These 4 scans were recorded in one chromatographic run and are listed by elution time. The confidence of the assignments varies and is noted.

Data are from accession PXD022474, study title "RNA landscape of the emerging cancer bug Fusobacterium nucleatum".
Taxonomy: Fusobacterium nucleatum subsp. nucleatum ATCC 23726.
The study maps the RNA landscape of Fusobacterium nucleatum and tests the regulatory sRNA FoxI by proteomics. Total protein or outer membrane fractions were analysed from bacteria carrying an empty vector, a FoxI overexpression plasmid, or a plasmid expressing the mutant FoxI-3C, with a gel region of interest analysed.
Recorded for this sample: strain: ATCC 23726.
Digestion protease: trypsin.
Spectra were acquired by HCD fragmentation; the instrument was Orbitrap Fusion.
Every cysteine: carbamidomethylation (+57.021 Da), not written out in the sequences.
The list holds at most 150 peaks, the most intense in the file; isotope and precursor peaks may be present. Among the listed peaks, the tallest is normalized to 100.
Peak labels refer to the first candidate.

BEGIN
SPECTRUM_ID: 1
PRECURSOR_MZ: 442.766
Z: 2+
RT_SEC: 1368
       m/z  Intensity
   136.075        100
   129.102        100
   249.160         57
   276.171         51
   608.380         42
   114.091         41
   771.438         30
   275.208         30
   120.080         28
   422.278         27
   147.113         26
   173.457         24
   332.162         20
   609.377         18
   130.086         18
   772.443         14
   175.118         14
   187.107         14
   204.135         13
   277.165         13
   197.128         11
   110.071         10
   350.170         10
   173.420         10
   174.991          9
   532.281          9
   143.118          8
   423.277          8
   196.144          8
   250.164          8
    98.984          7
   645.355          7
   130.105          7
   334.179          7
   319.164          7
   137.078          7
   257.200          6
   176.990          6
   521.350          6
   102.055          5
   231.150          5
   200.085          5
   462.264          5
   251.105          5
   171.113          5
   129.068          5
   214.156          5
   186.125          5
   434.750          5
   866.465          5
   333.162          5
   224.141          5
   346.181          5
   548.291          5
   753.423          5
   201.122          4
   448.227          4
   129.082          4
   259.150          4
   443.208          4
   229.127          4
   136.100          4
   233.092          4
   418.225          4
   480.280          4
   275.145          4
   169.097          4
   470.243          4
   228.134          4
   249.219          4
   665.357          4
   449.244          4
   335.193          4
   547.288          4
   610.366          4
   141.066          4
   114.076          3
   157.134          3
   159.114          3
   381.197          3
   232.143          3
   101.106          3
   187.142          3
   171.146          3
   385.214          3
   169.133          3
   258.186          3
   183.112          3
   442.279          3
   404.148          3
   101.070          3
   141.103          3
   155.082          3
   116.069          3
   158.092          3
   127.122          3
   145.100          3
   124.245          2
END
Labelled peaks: y(1) at 147.11, y(2) at 275.21, y(3) at 422.28, y(4) at 521.35, y(5) at 608.38, y(6) at 771.44, y(1)-H2O at 129.10, y(1)-NH3 at 130.09, y(2)-H2O at 257.20, y(2)-NH3 at 258.19, y(6)-H2O at 753.42, b(3)-H2O at 346.18, a(2) at 249.16, int(YSV-H2O) at 332.16, int(SVF) at 334.18, int(YSV) at 350.17, Imm-K at 101.11, Imm-F at 120.08, Imm-Y at 136.08, y(1)-H2O iso1 at 130.11, Imm-Y iso1 at 137.08, a(2) iso1 at 250.16, int(YSV-H2O) iso1 at 333.16, y(3) iso1 at 423.28, y(6) iso1 at 772.44
Ranking:
  IYSVFKK (firm)
Source protein: Aspartate--ammonia ligase (asnA, P58824) | Protein positions: 141-147 | Species: Fusobacterium nucleatum

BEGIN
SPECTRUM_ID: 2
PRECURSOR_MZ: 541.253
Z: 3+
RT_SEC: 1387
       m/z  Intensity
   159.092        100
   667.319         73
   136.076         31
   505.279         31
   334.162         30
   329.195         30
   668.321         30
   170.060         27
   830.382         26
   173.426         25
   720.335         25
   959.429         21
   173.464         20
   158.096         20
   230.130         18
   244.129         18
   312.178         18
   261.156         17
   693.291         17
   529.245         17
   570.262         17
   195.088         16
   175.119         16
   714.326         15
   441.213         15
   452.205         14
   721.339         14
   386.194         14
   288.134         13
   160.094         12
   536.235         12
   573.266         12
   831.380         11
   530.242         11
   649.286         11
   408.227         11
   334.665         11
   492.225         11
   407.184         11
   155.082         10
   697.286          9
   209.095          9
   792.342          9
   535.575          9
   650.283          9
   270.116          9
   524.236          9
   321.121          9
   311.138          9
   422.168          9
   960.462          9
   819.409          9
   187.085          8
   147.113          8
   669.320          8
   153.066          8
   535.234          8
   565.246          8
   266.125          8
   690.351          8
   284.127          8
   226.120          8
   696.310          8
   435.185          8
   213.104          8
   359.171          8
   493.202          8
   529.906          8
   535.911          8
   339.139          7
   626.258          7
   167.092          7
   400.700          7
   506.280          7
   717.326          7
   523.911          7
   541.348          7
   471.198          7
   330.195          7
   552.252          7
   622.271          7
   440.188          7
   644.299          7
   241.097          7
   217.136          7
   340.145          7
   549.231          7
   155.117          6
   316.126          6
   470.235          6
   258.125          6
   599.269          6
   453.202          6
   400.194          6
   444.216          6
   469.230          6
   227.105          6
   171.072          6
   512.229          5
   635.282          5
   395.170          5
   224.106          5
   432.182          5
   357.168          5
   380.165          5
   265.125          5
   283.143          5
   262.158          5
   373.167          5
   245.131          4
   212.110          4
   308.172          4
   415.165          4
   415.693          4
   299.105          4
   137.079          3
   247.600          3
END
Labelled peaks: none made
Ranking: unidentified

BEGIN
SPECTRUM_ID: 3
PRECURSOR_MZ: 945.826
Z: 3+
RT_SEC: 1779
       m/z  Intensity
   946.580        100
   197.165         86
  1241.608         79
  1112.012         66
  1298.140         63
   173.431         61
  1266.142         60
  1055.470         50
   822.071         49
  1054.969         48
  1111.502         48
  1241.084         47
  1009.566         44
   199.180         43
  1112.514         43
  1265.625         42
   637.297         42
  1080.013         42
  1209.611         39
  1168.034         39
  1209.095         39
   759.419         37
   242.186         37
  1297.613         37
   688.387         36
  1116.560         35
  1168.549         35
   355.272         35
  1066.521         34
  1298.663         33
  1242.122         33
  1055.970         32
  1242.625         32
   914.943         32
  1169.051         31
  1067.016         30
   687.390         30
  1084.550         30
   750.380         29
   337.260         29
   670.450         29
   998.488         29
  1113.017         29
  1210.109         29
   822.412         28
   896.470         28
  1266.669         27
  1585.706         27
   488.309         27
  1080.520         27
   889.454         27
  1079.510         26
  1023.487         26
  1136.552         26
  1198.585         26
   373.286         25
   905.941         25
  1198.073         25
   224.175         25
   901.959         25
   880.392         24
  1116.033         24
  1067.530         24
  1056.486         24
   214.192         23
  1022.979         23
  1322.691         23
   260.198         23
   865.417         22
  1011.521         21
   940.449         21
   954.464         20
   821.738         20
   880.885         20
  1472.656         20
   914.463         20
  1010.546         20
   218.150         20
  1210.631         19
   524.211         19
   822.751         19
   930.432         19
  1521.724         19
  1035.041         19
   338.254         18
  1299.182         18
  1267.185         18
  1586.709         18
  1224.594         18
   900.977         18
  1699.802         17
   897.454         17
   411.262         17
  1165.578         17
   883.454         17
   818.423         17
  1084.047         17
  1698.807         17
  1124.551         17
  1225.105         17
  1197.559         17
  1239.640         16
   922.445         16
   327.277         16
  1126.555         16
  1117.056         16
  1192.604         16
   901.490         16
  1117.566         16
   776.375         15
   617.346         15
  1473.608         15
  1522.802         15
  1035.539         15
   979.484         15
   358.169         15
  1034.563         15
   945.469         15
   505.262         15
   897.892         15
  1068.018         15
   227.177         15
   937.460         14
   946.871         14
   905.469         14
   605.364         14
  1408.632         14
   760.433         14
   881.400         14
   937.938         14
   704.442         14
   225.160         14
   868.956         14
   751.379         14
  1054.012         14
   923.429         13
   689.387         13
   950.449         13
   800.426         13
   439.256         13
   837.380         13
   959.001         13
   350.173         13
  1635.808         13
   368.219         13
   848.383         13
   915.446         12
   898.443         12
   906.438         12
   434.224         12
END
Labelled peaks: y(2) at 260.20, y(3) at 373.29, y(4) at 488.31, y(5) at 617.35, y(6) at 688.39, y(7) at 759.42, y(8) at 896.47, y(9) at 1009.57, y(15)²⁺ at 900.98, y(18)²⁺ at 1066.52, y(19)²⁺ at 1116.03, y(21)²⁺ at 1241.08, b(2) at 242.19, b(3) at 355.27, b(5) at 605.36, b(6) at 704.44, y(19)-CH4SO²⁺ at 1084.05, y(21)-CH4SO²⁺ at 1209.10, b(2)-H2O at 224.18, b(2)-NH3 at 225.16, b(3)-H2O at 337.26, b(20)-H2O²⁺ at 1165.58, a(2) at 214.19, a(3) at 327.28, int(SYV) at 350.17, int(YIDI) at 505.26, y(6) iso1 at 689.39, y(18)²⁺ iso1 at 1067.02, y(19)-CH4SO²⁺ iso1 at 1084.55
Ranking:
  KIISYVSEDRPM(ox)YIDIHAAEDLIK (firm)
Source protein: Histidine ammonia-lyase 1 (hutH1, Q8RFC2) | Protein positions: 476-499 | Species: Fusobacterium nucleatum

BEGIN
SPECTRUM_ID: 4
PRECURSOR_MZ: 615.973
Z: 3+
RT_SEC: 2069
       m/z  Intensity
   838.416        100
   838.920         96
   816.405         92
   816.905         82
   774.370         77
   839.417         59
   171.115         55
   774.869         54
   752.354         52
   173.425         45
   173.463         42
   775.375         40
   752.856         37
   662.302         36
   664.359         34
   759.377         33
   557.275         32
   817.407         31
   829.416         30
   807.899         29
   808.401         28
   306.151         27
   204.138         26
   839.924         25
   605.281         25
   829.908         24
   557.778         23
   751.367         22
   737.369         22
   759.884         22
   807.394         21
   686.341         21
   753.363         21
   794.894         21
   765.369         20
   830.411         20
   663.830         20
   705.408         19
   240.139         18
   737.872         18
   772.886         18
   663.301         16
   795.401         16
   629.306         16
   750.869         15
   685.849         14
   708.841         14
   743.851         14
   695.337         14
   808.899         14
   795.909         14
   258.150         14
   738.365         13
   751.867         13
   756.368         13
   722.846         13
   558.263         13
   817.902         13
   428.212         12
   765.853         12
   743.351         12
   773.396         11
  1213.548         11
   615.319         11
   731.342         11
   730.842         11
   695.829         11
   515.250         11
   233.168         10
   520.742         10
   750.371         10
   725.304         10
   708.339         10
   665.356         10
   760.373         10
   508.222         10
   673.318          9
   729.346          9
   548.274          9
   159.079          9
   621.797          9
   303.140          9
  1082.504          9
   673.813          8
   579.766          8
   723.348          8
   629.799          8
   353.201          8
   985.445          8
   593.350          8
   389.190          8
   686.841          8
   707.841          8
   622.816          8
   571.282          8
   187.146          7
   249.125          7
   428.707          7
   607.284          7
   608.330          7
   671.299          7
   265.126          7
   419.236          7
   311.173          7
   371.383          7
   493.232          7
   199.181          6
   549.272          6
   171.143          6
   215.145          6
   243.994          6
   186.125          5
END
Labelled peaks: none made
Ranking: no confident match